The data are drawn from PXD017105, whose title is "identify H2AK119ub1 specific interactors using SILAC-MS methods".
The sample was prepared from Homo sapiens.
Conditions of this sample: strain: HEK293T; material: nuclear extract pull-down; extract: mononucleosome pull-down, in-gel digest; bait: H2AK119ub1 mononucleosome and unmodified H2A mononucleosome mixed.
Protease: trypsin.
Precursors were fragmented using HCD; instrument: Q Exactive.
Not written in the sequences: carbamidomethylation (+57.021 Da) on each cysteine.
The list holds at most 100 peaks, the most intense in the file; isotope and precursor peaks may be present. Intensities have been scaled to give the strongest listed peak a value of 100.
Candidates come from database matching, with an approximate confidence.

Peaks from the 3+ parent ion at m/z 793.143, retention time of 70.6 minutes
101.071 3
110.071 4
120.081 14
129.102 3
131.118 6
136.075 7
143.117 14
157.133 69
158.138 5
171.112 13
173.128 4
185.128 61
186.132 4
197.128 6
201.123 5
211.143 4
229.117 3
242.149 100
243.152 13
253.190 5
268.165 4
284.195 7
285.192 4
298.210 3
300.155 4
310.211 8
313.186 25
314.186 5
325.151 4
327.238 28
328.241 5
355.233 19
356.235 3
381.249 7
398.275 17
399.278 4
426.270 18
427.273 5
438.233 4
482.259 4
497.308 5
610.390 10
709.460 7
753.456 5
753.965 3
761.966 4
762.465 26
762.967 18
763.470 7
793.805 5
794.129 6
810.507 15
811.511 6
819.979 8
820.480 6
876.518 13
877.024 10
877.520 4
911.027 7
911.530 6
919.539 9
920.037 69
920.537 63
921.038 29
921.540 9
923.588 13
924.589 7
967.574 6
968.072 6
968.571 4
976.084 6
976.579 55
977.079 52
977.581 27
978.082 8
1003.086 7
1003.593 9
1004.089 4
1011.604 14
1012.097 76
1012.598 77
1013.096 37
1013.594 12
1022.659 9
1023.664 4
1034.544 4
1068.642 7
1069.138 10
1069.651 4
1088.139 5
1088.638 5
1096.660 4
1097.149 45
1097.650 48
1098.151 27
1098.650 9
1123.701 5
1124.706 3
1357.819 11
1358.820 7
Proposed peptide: ALGLAISLDR[+10.0083]PHTVLTVIQAIR[+10.0083]
How sure: firm, 99%
Elemental formula: C94[13C]12H185N23[15N]8O29
Explained intensity: 90%
Cleavages seen: 18 of 21
Protein: Transducin beta-like protein 3 (TBL3, Q12788)
Protein's organism: Homo sapiens
Labelled peaks:
y2 298.210
y4 497.308
y5 610.390
y6 709.460
y7 810.507
y8 923.588
y9 1022.659
y10 1123.701
y12 1357.819
y13++ 762.465
y14++ 819.979
y15++ 876.518
y16++ 920.037
y17++ 976.579
y18++ 1012.097
y19++ 1068.642
b2 185.128
b3 242.149
b4 355.233
b5 426.270
b21++ 1097.149
y13-H2O++ 753.456
y16-H2O++ 911.027
y17-H2O++ 967.574
y18-H2O++ 1003.086
b21-H2O++ 1088.139
a2 157.133
a4 327.238
a5 398.275
internal LG-CO 143.117
internal LG 171.112
internal IS-CO 173.128
internal IS 201.123
internal LD 229.117
internal LGL 284.195
internal IQA 313.186
internal SLDR[+10.0083] 482.259
immonium Q 101.071
immonium H 110.071
a2 13C 158.138
b2 13C 186.132
b3 13C 243.152
a4 13C 328.241
b4 13C 356.235
a5 13C 399.278
b5 13C 427.273
y13-H2O++ 13C 753.965
y13++ 13C 762.967
y13++ 13C2 763.470
y7 13C 811.511
y14++ 13C 820.480
y15++ 13C 877.024
y15++ 13C2 877.520
y16-H2O++ 13C 911.530
y16++ 13C 920.537
y16++ 13C2 921.038
y16++ 13C3 921.540
y8 13C 924.589
y17-H2O++ 13C 968.072
y17-H2O++ 13C2 968.571
y17++ 13C 977.079
y17++ 13C2 977.581
y17++ 13C3 978.082
y18-H2O++ 13C 1003.593
y18-H2O++ 13C2 1004.089
y18++ 13C 1012.598
y18++ 13C2 1013.096
y18++ 13C3 1013.594
y9 13C 1023.664
y19++ 13C 1069.138
b21-H2O++ 13C 1088.638
b21++ 13C 1097.650
b21++ 13C2 1098.151
b21++ 13C3 1098.650
y10 13C 1124.706
y12 13C 1358.820